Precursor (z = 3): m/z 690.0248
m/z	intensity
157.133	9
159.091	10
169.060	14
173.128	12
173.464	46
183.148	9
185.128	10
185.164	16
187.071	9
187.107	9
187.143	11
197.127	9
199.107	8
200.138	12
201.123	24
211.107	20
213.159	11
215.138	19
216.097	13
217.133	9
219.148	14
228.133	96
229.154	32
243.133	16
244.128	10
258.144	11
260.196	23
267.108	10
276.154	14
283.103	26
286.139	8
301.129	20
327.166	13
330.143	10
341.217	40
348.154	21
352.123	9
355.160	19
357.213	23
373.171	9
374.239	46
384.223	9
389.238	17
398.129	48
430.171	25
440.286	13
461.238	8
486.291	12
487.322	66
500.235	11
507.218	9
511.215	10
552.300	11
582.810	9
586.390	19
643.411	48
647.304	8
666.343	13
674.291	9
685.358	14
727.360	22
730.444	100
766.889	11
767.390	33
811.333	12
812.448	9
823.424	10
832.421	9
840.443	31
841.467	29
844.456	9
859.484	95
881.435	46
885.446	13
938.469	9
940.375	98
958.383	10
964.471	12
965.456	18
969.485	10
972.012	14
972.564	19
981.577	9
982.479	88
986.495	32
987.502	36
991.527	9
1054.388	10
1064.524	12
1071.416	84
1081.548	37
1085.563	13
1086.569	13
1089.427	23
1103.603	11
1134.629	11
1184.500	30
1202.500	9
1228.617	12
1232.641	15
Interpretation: VQIVGDDLFVTNTNYLEK (almost certain)
Modified residues: none
Formula: C93H146N22O31
Monoisotopic mass: 2067.0524 Da
Explained intensity: 28%
Bonds covered: 13 of 17
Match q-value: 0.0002
Residues the ladder does not order: V1-Q2, G5-D7, E17-K18
Explained peaks:
y2 +EK 276.154
y3 +L 389.238
y4 +Y 552.300
y5 +N 666.343
y6 +T 767.390
y7 +N 881.435
y8 +T 982.479
y9 +V 1081.548
y10 +F 1228.617
b2 +VQ 228.133
b3 +I 341.217
b4 +V 440.286
b7 +GDD 727.360
b8 +L 840.443
b9 +F 987.502
y2-H2O 258.144
y8-H2O 964.471
y8-NH3 965.456
y9-NH3 1064.524
b2-NH3 211.107
b8-NH3 823.424
a2 200.138
a8 812.448

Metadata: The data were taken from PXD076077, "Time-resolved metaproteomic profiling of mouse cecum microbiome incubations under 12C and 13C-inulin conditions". Proteins were cut into peptides with trypsin. For these measurements the instrument was Orbitrap Fusion and fragmentation was done by HCD.